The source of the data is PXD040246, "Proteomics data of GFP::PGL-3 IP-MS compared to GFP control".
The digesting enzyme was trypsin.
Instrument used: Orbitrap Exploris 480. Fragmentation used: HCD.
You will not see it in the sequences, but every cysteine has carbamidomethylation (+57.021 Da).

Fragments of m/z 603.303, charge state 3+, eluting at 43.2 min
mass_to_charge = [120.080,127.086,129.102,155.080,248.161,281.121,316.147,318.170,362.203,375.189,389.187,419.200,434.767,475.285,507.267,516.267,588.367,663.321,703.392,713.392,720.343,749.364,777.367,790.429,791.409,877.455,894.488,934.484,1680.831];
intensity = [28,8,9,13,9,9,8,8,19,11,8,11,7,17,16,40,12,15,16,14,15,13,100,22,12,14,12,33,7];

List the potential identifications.
FRDPFGGPGSSDILNTK
Posterior probability: 99%

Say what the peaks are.
y2 248.161
y3 362.203
y4 475.285
y5 588.367
y6 703.392
y7 790.429
y8 877.455
y9 934.484
b3 419.200
b5 663.321
b6 720.343
b7 777.367
b7++ 389.187
y1-H2O 129.102
y10-H2O++ 507.267
int(GP-CO) 127.086
int(GP) 155.080
int(SDI) 316.147
Imm-F 120.080

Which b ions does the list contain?
b3, b5, b6 and b7.